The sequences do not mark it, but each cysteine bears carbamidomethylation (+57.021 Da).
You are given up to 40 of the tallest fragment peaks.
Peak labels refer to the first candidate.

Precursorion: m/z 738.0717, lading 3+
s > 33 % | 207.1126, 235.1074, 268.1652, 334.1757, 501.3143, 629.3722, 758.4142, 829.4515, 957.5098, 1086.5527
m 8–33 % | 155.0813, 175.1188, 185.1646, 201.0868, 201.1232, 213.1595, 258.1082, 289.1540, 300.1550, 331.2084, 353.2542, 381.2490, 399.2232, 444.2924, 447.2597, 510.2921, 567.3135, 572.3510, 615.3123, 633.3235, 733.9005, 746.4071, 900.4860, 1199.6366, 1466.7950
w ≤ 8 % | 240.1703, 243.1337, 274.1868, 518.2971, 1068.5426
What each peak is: 175.1188 y1 +R; 274.1868 y2 +V; 331.2084 y3 +G; 444.2924 y4 +L; 501.3143 y5 +G; 572.3510 y6 +A; 629.3722 y7 +G; 758.4142 y8 +E; 829.4515 y9 +A; 957.5098 y11 +GA; 1086.5527 y12 +E; 1199.6366 y13 +I; 1466.7950 y16 +PGL; 733.9005 y16^2; 235.1074 b2 +SF; 334.1757 b3 +V; 447.2597 b4 +I; 518.2971 b5 +A; 633.3235 b6 +D; 746.4071 b7 +I; 900.4860 b9 +PG; 1068.5426 y12-H2O; 615.3123 b6-H2O; 207.1126 a2; 155.0813 int(PG); 185.1646 int(VI-CO); 201.0868 int(AE); 213.1595 int(VI); 243.1337 int(IE); 258.1082 int(EGA); 268.1652 int(IPG); 300.1550 int(IAD); 381.2490 int(IPGL); 399.2232 int(VIAD); 510.2921 int(PGLIE); 567.3135 int(PGLIEG)
Top candidate: SFVIADIPGLIEGAAEGAGLGVR, probability 99%
Chemical formula: C99H162N26O31 | Calculated mass: 2211.1899 Da | Precursor neutral mass: 2211.193 Da | Stretches of unproven order: S1-F2, P8-G9, G13-A14

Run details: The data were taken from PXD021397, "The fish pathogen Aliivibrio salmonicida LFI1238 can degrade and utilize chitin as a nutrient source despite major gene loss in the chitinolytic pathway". The biological source of the sample is Aliivibrio salmonicida LFI1238. Sample conditions: strain: LFI1238; medium: minimal medium with 1% beta-chitin as sole carbon source; time: mid-exponential phase. The peptides come from proteins digested with trypsin. The instrument was Q Exactive, and the fragmentation method was HCD.